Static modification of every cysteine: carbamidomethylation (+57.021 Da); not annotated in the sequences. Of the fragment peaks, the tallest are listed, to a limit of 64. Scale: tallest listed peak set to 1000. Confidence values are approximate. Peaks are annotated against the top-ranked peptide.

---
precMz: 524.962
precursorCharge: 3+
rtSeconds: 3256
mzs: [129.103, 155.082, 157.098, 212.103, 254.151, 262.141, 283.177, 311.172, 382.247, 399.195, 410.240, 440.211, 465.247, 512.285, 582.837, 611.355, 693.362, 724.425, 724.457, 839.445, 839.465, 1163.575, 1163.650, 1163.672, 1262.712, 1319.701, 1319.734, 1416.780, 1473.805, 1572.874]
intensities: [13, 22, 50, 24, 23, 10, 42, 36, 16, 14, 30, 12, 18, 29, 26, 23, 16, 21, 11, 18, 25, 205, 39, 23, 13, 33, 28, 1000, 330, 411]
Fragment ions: 129.103 is a2; 155.082 is GP internal; 157.098 is b2; 212.103 is PN internal; 254.151 is b3; 262.141 is y2; 283.177 is a4; 311.172 is b4; 382.247 is a5; 399.195 is y3; 410.240 is b5; 465.247 is VLHD internal; 512.285 is y4; 611.355 is y5; 724.425 is y6; 839.465 is y7; 1163.650 is y10; 1262.712 is y11; 1319.734 is y12; 1416.780 is y13; 1473.805 is y14; 1572.874 is precursor
Leading candidate: VGPGVPNIDLVLHDK
Match confidence: confident
Calculated monoisotopic mass: 1571.8671 Da; Cleavages seen: 11 of 14; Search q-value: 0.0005; Neutral mass: 1571.864 Da

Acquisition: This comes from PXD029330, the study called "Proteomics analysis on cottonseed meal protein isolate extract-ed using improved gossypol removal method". Taxon: Gossypium hirsutum. The study developed an alkaline extraction with an acidified ethanol gossypol-removal step to make a cottonseed meal protein isolate fit for human food. Label-free shotgun proteomics compared the isolate before and after gossypol removal, with three biological replicates each. Digestibility fractions from an in vitro pepsin and trypsin/chymotrypsin assay were also profiled. Alkaline protein extraction and acid precipitation, then 0.34 M phosphoric acid in 95% ethanol gossypol removal. Filter-based trypsin digestion. Nano-LC C18, 75 min gradient, TripleTOF 6600 data-dependent acquisition, top 30 precursors. Recorded for this sample: material: cottonseed meal protein isolate; treatment: gossypol removal (phosphoric acid in ethanol). The peptides result from digestion with trypsin. Spectra from TripleTOF 6600.